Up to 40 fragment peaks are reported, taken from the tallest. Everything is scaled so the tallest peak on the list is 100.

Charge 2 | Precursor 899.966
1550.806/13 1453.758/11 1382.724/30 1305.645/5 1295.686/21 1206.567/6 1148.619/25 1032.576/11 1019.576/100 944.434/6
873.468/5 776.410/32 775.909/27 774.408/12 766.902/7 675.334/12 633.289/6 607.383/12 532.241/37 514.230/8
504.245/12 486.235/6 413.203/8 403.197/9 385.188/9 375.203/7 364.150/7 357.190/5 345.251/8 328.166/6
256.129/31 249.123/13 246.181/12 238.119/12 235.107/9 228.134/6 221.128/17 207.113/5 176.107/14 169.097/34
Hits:
1. FTPASFEPSIDYVVVK (99%)
Bonds covered: 9 of 15; Protein match: Carbamoyl phosphate synthase large chain, N-terminal section (carB1, O67869); Location: 342-357; Protein's organism: Aquifex aeolicus; Stretches of unproven order: F1-T2, P8-D11, Y12-V13, V15-K16
Peak identities: 246.181 (y2), 345.251 (y3), 607.383 (y5), 1019.576 (y9), 1148.619 (y10), 1295.686 (y11), 1382.724 (y12), 1453.758 (y13), 1550.806 (y14), 775.909 (y14^2), 249.123 (b2), 504.245 (b5), 766.902 (y14-18^2), 328.166 (b3-18), 486.235 (b5-18), 221.128 (a2), 169.097 (internal-PA), 207.113 (internal-SF-28), 235.107 (internal-SF), 238.119 (internal-PAS-18), 256.129 (internal-PAS), 364.150 (internal-SFE), 403.197 (internal-PASF), 413.203 (internal-PSID), 532.241 (internal-PASFE), 675.334 (internal-PSIDYV), 776.410 (y14^2 13C)

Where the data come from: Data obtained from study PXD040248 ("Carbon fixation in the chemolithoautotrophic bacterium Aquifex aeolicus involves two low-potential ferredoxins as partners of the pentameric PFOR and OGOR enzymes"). The origin of the sample is Aquifex aeolicus. The enzyme used for digestion was trypsin. Spectra were acquired by HCD fragmentation; the instrument was Q Exactive.